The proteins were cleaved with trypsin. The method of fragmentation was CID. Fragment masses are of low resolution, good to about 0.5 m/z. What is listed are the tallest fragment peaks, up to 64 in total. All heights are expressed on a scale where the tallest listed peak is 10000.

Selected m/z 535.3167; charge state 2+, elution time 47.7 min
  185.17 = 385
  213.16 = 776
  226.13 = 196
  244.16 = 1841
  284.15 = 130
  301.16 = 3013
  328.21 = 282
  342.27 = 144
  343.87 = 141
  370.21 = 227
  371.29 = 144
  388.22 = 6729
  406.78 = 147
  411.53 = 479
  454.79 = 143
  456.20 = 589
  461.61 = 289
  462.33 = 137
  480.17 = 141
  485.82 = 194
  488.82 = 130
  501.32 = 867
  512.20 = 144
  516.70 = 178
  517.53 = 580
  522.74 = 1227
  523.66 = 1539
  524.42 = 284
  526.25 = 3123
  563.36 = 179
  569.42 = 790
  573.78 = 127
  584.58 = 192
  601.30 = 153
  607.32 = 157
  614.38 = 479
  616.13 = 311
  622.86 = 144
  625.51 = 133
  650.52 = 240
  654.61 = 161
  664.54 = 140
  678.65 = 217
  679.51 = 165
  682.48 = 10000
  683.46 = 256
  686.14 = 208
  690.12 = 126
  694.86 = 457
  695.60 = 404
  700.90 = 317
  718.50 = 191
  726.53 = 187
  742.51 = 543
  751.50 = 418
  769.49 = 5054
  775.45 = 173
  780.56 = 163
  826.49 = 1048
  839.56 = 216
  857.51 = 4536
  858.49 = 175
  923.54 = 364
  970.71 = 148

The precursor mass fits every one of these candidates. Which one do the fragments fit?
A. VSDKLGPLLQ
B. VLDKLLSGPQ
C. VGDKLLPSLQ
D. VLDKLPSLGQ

B, sequence VLDKLLSGPQ.

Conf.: 99%
Peaks accounted for: y2+ at 244.16, y3+ at 301.16, y4+ at 388.22, y5+ at 501.32, y6+ at 614.38, y7+ at 742.51, y8+ at 857.51, b2+ at 213.16, b3+ at 328.21, b4+ at 456.20, b5+ at 569.42, b6+ at 682.48, b7+ at 769.49, b8+ at 826.49, b9+ at 923.54, y4-H2O+ at 370.21, y8-H2O+ at 839.56, b7-H2O+ at 751.50, a2+ at 185.17, parent-H2O++ at 526.25, b6+ iso1 at 683.46, y8+ iso1 at 858.49